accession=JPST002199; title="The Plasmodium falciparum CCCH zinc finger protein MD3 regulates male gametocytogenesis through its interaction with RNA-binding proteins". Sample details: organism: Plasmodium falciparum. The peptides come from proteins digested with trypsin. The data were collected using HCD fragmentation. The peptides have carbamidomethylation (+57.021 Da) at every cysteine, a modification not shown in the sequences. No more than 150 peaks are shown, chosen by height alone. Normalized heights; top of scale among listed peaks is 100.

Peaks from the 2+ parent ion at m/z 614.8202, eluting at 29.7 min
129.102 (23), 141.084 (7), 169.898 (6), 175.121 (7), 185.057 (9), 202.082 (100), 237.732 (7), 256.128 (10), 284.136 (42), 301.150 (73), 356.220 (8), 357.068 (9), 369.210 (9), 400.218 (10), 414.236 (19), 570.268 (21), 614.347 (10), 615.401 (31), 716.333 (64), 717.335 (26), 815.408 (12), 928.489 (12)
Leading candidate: SNVLVPSTFHQ (prob. 0.99)
PTMs: none
Chemical formula: C55H85N15O17
Calculated monoisotopic mass: 1227.6248 Da
Share of listed intensity explained: 73%
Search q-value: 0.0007
Observed mass: 1227.626 Da
Peptide ends: one end was not made by the enzyme
Order taken from the database: S1-N2, P6-F9, H10-Q11
Peak annotations: 185.057: b2-NH3; 202.082: b2; 284.136: y2; 301.150: b3; 414.236: b4; 570.268: internal PSTFH; 716.333: y6; 717.335: y6 13C; 815.408: y7; 928.489: y8